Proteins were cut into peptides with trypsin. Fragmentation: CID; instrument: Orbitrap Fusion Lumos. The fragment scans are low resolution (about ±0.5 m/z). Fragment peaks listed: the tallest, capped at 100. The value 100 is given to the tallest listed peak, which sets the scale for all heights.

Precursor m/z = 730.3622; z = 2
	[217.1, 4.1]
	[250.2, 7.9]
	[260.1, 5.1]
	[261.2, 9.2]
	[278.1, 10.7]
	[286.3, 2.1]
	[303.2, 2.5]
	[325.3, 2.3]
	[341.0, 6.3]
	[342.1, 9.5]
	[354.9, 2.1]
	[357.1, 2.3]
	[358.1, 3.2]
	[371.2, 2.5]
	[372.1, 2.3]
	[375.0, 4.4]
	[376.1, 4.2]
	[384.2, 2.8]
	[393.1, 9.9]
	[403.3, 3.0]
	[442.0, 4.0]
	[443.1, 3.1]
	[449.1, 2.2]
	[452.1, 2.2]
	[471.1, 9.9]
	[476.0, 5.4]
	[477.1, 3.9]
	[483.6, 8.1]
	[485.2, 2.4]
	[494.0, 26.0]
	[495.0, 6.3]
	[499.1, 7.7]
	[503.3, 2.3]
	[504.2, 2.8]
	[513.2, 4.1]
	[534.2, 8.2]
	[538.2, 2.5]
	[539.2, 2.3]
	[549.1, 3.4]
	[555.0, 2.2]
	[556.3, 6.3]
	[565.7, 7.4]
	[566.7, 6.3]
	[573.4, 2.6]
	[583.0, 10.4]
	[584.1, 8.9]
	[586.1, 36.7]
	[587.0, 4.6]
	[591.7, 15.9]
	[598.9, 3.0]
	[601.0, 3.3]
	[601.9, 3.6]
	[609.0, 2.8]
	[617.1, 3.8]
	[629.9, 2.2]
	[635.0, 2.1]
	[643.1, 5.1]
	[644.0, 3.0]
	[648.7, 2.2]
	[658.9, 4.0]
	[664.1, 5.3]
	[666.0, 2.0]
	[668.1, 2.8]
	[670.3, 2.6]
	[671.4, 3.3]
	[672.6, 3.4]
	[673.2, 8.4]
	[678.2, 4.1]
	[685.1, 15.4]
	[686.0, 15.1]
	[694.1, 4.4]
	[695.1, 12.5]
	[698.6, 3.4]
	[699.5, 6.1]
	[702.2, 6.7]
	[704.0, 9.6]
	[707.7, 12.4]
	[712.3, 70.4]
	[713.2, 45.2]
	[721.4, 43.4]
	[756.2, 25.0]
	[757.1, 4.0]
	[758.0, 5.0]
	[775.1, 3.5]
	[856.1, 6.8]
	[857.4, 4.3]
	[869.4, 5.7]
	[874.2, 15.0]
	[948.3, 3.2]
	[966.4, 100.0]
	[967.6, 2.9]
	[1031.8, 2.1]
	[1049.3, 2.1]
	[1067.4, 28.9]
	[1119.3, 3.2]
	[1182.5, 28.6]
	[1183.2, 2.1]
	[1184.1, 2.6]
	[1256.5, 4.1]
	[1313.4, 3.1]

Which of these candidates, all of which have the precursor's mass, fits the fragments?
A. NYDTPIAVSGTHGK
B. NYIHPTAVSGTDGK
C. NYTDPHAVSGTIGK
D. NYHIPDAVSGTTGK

A; NYDTPIAVSGTHGK.

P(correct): 99%
Fragment assignments:
  341.0 y3
  442.0 y4
  499.1 y5
  586.1 y6
  685.1 y7
  756.2 y8
  869.4 y9
  966.4 y10
  483.6 y10^2
  1067.4 y11
  534.2 y11^2
  1182.5 y12
  591.7 y12^2
  673.2 y13^2
  278.1 b2
  393.1 b3
  494.0 b4
  704.0 b6
  775.1 b7
  874.2 b8
  1119.3 b11
  1256.5 b12
  1313.4 b13
  948.3 y10-H2O
  375.0 b3-H2O
  476.0 b4-H2O
  721.4 parent-H2O^2
  495.0 b4 M+1
  587.0 y6 M+1
  967.6 y10 M+1